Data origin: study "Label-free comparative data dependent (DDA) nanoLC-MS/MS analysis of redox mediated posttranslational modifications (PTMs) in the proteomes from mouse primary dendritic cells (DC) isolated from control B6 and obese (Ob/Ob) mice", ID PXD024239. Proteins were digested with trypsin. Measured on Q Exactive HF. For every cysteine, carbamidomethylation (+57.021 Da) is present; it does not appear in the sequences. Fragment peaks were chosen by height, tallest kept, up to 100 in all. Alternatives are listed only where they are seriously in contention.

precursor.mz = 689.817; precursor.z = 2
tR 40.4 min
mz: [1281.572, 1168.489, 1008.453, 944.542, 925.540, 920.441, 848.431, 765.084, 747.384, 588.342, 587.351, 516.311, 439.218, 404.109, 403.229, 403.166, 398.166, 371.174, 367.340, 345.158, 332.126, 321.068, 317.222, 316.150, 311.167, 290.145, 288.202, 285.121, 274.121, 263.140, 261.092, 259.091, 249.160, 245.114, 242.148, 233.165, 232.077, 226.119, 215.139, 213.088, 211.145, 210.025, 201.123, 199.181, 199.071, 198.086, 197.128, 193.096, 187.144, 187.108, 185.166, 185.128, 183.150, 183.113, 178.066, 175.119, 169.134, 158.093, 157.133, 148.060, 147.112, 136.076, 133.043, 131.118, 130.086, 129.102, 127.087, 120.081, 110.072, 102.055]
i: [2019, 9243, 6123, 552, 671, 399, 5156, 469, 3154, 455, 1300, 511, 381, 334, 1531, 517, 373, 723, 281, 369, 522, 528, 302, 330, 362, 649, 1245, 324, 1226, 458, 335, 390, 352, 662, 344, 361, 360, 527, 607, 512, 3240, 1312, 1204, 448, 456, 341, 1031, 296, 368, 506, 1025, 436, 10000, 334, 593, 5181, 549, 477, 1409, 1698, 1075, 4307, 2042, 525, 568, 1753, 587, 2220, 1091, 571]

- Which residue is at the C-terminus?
  Arginine (R).

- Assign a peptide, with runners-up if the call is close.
  PLCCTCALLDR
Confidence in the match: 0.99

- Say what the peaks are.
  133.043 immonium C(cam) | 157.133 AL-CO internal | 158.093 y1-NH3 | 175.119 y1 | 183.150 a2 | 185.128 AL internal | 211.145 b2 | 232.077 CA internal | 274.121 LC internal | 290.145 y2 | 321.068 CC internal | 345.158 CAL internal | 371.174 b3 | 403.229 y3 | 516.311 y4 | 587.351 y5 | 747.384 y6 | 848.431 y7 | 1008.453 y8 | 1168.489 y9 | 1281.572 y10

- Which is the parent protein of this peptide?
  Protein PML (Pml, Q60953), residues 214 to 224.

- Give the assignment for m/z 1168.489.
  What appears at m/z 1168.489 is y9, namely the last 9 residues (CCTCALLDR), charge 1+.